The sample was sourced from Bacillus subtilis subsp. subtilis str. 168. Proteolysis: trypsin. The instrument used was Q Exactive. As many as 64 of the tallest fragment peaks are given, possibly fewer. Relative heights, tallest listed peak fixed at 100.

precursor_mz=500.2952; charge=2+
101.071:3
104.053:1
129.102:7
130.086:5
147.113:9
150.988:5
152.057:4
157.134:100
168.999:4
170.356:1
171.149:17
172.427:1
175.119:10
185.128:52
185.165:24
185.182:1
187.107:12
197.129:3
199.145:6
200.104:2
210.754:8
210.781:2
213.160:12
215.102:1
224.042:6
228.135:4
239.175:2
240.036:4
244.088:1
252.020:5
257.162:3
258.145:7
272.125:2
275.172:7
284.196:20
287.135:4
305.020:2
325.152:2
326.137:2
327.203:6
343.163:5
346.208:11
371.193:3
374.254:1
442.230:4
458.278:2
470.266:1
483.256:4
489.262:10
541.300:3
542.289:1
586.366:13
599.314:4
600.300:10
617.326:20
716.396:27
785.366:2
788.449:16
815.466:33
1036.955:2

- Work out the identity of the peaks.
  157.134 = a2 | 185.128 = b2 | 815.466 = y7 | 716.396 = y6 | 185.165 = internal IV-CO | 284.196 = b3 | 617.326 = y5 | 171.149 = internal VV-CO | 187.107 = internal E(me)A-CO | 213.160 = internal IV | 346.208 = y3 | 489.262 = y4 | 600.300 = y5-NH3 | 147.113 = y1 | 258.145 = y2-NH3 | 275.172 = y2 | 129.102 = y1-H2O | 199.145 = internal VV | 327.203 = internal VVQ | 343.163 = internal QE(me)A | 130.086 = y1-NH3 | 442.230 = internal VQE(me)A | 599.314 = y5-H2O | 228.135 = internal VQ | 101.071 = imm Q | 257.162 = y2-H2O | 371.193 = internal VQE(me) | 272.125 = internal QE(me) | 200.104 = internal AQ | 325.152 = internal QE(me)A-H2O | 215.102 = internal E(me)A

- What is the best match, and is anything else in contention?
  AIVVQE(me)AQK (prob. 0.90)

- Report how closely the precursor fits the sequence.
  The error is -0.2 ppm relative to the theoretical m/z of 500.2953.